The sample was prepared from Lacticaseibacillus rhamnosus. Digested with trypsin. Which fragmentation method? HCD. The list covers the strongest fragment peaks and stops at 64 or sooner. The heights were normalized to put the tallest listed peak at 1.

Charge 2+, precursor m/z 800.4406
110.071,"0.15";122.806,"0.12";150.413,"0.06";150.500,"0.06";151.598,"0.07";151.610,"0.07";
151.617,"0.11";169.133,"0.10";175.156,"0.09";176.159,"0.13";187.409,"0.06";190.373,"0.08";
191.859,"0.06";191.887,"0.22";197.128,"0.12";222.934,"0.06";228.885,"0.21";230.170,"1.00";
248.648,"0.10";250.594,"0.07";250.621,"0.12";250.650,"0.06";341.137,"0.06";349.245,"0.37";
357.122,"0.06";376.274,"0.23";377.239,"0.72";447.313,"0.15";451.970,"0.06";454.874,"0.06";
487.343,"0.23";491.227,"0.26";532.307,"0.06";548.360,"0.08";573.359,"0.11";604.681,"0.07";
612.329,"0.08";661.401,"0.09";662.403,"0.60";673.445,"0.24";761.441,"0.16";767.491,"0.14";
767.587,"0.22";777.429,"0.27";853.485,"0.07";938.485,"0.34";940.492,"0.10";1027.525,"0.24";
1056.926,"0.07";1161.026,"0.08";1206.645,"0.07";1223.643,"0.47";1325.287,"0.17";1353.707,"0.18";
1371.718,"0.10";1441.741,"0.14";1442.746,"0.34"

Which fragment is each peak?
mz,ion
230.17,intact tag
377.24,b1
662.40,y4
1223.64,y9
349.25,a1
938.49,b6
777.43,y5
1027.53,y7
376.27,y1
447.31,y2
573.36,b3
940.49,y6
548.36,y3
612.33,y9 2+

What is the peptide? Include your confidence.
(+229.16)-FPVSYN(+0.98)NTAK(+229.16) [99%]

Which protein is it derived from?
Oligopeptide ABC transporter substrate-binding protein (BWR10_07800, A0AAX0K2J9), residues 41 to 50; it is shared, with other genes numbering 2.

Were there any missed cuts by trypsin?
None present.

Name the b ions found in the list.
b1, b3 and b6.